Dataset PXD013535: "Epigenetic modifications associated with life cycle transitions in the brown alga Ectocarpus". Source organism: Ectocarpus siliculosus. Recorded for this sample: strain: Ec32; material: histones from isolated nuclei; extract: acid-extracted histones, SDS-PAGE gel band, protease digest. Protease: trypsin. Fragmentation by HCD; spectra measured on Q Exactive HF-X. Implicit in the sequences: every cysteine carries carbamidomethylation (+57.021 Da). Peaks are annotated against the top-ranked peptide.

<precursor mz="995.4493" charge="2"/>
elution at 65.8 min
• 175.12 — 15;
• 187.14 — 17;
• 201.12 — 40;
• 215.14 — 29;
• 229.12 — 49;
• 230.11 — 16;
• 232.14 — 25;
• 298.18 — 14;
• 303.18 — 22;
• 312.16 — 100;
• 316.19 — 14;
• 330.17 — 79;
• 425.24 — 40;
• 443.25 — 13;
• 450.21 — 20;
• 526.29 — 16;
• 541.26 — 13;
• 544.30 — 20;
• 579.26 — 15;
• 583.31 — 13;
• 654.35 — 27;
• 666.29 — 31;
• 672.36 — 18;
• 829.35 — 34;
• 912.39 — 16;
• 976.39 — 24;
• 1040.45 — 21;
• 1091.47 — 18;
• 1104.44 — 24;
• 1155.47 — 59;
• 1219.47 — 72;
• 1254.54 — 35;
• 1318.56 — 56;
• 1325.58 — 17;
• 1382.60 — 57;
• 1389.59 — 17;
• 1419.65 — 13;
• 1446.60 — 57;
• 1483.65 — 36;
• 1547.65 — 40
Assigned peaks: {"y1": 175.12, "y2": 232.14, "y3": 303.18, "y4": 450.21, "y5": 579.26, "y6": 666.29, "y7": 829.35, "y8": 976.39, "y9": 1104.44, "y10": 1219.47, "y12": 1389.59, "y13": 1446.60, "y14": 1547.65, "b2": 229.12, "b3": 330.17, "b4": 443.25, "b5": 544.30, "b7": 672.36, "y8-CH4SO": 912.39, "y9-CH4SO": 1040.45, "y10-CH4SO": 1155.47, "y11-CH4SO": 1254.54, "y12-CH4SO": 1325.58, "y13-CH4SO": 1382.60, "y14-CH4SO": 1483.65, "b3-H2O": 312.16, "b4-H2O": 425.24, "b5-H2O": 526.29, "b6-H2O": 583.31, "b7-H2O": 654.35, "a2": 201.12, "int LT-CO": 187.14, "int LT": 215.14, "int TGA": 230.11, "int TLT-H2O": 298.18, "int TLT": 316.19}
Interpretation: DLTLTGAVDQM(ox)YSEM(ox)AGR, near certain
Mods: oxidation on M11 and oxidation on M15
Molecular formula: C81H132N22O32S2
Matched intensity: 92%
Backbone bonds with an ion: 16 of 17
Measured neutral mass: 1988.884 Da
Residues the ladder does not order: D1-L2